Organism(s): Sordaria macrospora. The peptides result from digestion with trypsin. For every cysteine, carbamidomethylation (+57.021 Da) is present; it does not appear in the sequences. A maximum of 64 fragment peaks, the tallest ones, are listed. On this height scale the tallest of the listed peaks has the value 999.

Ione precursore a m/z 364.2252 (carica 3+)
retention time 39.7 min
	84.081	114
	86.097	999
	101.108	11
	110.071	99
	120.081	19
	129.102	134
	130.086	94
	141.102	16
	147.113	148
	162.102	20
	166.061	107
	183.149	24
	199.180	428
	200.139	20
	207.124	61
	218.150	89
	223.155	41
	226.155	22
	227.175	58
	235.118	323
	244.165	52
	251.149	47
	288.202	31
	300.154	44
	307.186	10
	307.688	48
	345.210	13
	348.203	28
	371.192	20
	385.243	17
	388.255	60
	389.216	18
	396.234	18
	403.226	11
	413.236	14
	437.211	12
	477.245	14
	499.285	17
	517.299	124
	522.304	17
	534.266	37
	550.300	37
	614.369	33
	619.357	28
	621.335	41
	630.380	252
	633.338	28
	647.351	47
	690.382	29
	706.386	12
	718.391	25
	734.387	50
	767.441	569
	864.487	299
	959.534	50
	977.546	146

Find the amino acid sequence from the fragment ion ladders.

A neutral mass of 1089.654 Da follows from the precursor at m/z 364.2252 with charge 3+.

y ladder as read from the C-terminus, with water plus a proton (19.018) as the base:
y1 147.113: +128.095 = K
y2 218.150: +71.037 = A
y4 388.255: +170.105 = a gap that may be A + V, or G + L/I (this step gives no order)
y5 517.299: +129.044 = E
y6 630.380: +113.081 = L/I
y7 767.441: +137.061 = H
y8 864.487: +97.046 = P
End of the y ladder to MH+: 226.17 = possibly L/I + L/I

Partial sequence: {226.17}PHLE{170.105}AK. Each L may be isoleucine.

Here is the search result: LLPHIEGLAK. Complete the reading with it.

226.17 Da is LL, whose residues add up to 226.168.
170.105 Da is GL, whose residues add up to 170.106.
The whole peptide comes to 1089.655 Da, against 1089.654 measured.

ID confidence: 0.99
Assignments:
84.081  immonium K-NH3
86.097  immonium L/I
101.108  immonium K
110.071  immonium H
129.102  y1-H2O
130.086  y1-NH3
147.113  y1
199.180  a2
200.139  y2-H2O
207.124  PH-CO internal
218.150  y2
223.155  HI-CO internal
227.175  b2
235.118  PH internal
251.149  HI internal
300.154  IEG internal
348.203  LPH internal
371.192  EGLA internal
388.255  y4
413.236  IEGL internal
437.211  HIEG internal
477.245  PHIE internal
499.285  y5-H2O
517.299  y5
534.266  PHIEG internal
630.380  y6
647.351  PHIEGL internal
767.441  y7
864.487  y8